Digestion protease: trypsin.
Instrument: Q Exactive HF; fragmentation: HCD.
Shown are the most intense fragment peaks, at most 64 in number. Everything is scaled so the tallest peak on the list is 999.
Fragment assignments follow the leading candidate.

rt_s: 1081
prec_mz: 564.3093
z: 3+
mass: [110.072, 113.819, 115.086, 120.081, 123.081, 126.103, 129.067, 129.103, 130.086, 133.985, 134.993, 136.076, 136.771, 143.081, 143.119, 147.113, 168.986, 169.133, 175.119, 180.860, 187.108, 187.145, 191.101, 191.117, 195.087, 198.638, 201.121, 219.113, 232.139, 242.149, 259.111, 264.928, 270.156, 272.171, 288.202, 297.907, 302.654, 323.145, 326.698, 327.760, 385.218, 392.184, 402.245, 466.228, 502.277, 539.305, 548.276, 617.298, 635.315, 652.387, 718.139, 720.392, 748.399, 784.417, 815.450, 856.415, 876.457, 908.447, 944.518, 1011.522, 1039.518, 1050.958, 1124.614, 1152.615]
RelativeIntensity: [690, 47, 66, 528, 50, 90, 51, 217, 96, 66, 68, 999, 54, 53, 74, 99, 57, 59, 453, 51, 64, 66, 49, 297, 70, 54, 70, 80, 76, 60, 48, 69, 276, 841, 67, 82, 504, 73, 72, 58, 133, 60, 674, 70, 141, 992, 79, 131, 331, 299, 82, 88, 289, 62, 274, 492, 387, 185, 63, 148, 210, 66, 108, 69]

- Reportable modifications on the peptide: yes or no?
  No, none to report.

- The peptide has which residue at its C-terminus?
  Arginine (R).

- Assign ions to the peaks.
  175.119 y1 +R, 232.139 y2 +G, 402.245 y4 +GI, 539.305 y5 +H, 270.156 y5²⁺, 652.387 y6 +I, 326.698 y6²⁺, 815.450 y7 +Y, 385.218 b3 +RVE, 635.315 b5 +YS, 748.399 b6 +L, 876.457 b7 +Q, 1039.518 b8 +Y, 1152.615 b9 +I, 617.298 b5-H2O, 1011.522 a8, 1124.614 a9, 195.087 internal HG, 242.149 internal LQ, 392.184 internal VEY, 110.072 immonium H, 136.076 immonium Y

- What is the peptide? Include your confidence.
  RVEYSLQYIHGIGR [99%]

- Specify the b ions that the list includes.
  b3, b5, b6, b7, b8 and b9.

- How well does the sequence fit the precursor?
  The calculated m/z is 564.3056, so the error is +6.5 ppm.